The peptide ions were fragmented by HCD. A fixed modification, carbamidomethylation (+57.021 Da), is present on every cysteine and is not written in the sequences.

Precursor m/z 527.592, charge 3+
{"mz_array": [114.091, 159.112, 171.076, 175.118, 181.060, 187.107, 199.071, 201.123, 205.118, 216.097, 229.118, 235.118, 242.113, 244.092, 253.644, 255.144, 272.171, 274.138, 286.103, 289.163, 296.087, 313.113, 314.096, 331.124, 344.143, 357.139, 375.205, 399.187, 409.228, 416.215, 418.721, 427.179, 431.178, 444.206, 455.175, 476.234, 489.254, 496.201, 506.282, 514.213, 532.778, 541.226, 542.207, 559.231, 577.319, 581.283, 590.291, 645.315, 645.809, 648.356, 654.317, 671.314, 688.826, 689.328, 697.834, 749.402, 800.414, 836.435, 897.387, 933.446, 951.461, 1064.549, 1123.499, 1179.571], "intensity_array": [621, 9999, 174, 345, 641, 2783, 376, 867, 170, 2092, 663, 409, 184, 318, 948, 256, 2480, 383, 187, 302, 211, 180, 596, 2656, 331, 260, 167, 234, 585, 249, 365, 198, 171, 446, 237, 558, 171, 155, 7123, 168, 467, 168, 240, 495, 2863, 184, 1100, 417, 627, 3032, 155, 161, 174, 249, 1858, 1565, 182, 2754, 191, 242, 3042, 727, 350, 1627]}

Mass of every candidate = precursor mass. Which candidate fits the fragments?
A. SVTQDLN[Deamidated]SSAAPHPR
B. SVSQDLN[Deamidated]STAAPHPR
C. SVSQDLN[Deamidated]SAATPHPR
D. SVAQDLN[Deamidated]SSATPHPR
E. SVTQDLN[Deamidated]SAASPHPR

Choose B, SVSQDLN[Deamidated]STAAPHPR. Tally of matched b and y ions: 12 for A, 23 for B, 20 for C, 8 for D and 9 for E.

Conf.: secure
Annotation: a2 (159.11); y1 (175.12); b2 (187.11); int. DL-CO (201.12); y3^2 (205.12); int. SQ (216.10); int. DL (229.12); int. PH (235.12); int. QD (244.09); y4^2 (253.64); y2-NH3 (255.14); y2 (272.17); b3 (274.14); y5^2 (289.16); int. SQD-H2O (313.11); int. SQD (331.12); int. DLN[Deamidated] (344.14); y7^2 (375.21); y3 (409.23); y8^2 (418.72); int. DLN[Deamidated]S (431.18); int. SQDL (444.21); y9^2 (476.23); y4-NH3 (489.25); y4 (506.28); y10^2 (532.78); y5 (577.32); y11-H2O^2 (581.28); y11^2 (590.29); y12-H2O^2 (645.32); y12-NH3^2 (645.81); y6 (648.36); y12^2 (654.32); y13-H2O^2 (688.83); y13-NH3^2 (689.33); y13^2 (697.83); y7 (749.40); y8 (836.44); y9-H2O (933.45); y9 (951.46); y10 (1064.55); y11 (1179.57)